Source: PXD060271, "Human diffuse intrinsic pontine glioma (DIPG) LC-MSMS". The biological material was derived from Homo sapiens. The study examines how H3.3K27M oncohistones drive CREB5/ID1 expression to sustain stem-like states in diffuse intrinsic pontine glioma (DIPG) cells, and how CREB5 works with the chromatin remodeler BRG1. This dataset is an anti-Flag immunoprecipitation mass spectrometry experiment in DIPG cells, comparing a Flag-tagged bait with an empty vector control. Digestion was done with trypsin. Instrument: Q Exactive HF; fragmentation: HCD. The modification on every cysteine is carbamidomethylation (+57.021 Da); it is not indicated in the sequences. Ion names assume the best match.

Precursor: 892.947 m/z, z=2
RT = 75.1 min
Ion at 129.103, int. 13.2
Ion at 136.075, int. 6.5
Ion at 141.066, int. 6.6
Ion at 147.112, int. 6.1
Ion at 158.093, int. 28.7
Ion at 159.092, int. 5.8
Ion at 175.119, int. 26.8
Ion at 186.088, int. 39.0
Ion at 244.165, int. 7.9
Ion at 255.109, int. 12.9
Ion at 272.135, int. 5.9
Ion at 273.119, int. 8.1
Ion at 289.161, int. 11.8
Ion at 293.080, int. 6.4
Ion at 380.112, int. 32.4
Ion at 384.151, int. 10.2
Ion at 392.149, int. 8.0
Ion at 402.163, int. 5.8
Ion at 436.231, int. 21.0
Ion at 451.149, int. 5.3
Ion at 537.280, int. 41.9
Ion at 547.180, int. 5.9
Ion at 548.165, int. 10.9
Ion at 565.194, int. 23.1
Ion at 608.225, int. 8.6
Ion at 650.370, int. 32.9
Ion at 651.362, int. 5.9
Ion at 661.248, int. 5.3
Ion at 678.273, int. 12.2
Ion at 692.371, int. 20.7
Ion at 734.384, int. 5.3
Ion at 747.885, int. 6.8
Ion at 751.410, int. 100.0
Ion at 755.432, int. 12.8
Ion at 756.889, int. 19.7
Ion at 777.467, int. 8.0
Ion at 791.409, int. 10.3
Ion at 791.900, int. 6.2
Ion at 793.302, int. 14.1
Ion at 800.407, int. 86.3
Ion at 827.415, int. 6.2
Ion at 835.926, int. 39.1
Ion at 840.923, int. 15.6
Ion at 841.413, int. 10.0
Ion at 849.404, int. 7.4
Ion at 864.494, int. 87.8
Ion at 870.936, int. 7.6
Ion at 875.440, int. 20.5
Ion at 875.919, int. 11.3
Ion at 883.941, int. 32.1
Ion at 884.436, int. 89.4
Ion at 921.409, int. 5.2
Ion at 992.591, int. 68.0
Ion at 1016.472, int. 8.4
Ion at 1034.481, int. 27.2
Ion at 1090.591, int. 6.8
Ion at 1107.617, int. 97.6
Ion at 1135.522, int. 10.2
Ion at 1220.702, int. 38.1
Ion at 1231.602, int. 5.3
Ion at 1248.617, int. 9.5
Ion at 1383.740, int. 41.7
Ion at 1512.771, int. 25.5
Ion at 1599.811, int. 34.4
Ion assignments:
175.119	y1
289.161	y2
436.231	y3
537.280	y4
650.370	y5
751.410	y6
864.494	y7
992.591	y8
1107.617	y9
1220.702	y10
1383.740	y11
692.371	y11^2
1512.771	y12
756.889	y12^2
1599.811	y13
800.407	y13^2
835.926	y14^2
186.088	b2
273.119	b3
402.163	b4
565.194	b5
678.273	b6
793.302	b7
921.409	b8
1034.481	b9
1135.522	b10
1248.617	b11
272.135	y2-17
734.384	y6-17
1090.591	y9-17
747.885	y12-18^2
791.409	y13-18^2
791.900	y13-17^2
827.415	y14-17^2
255.109	b3-18
384.151	b4-18
547.180	b5-18
548.165	b5-17
661.248	b6-17
1016.472	b9-18
1231.602	b11-17
158.093	a2
883.941	precursor-18^2
884.436	precursor-17^2
293.080	internal EM[Dioxidation]
380.112	internal SEM[Dioxidation]
392.149	internal M[Dioxidation]ID
451.149	internal ASEM[Dioxidation]
Putative IDs:
1. NASEM[Dioxidation]IDKLTLTFNR, 90%
Modifications: dioxidation on M5 | Formula: C75H125N21O27S | Calculated mass: 1783.8774 Da | Explained intensity: 89% | Taxon: Homo sapiens | Precursor neutral mass: 1783.879 Da